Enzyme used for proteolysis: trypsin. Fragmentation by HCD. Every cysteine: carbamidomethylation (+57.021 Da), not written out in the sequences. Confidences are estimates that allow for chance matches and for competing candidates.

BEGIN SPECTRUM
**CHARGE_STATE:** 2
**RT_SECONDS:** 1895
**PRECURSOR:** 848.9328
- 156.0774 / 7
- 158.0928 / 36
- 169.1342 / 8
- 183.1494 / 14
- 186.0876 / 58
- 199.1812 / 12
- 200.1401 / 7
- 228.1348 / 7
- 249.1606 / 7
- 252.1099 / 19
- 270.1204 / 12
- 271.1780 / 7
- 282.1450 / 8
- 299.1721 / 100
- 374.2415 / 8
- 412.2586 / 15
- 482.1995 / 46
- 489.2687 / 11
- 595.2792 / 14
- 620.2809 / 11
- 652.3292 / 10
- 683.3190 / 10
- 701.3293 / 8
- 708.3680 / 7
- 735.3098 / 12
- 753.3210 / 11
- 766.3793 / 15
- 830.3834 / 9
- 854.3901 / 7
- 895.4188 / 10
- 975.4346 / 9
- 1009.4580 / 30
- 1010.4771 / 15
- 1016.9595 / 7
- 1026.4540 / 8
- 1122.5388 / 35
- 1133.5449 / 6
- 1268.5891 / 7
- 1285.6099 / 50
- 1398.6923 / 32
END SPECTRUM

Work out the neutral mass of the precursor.
1695.851 Da, the result of (m/z minus 1.00728) times 2.

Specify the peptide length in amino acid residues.
14 amino acid residues.

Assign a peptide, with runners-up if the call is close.
NAIIYLNENYDNLK
Estimated probability: 99%

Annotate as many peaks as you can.
  374.2415 y3
  489.2687 y4
  652.3292 y5
  766.3793 y6
  895.4188 y7
  1009.4580 y8
  1122.5388 y9
  1285.6099 y10
  1398.6923 y11
  186.0876 b2
  299.1721 b3
  412.2586 b4
  1268.5891 y10-17
  282.1450 b3-17
  158.0928 a2
  271.1780 a3
  200.1401 internal LN-28
  228.1348 internal LN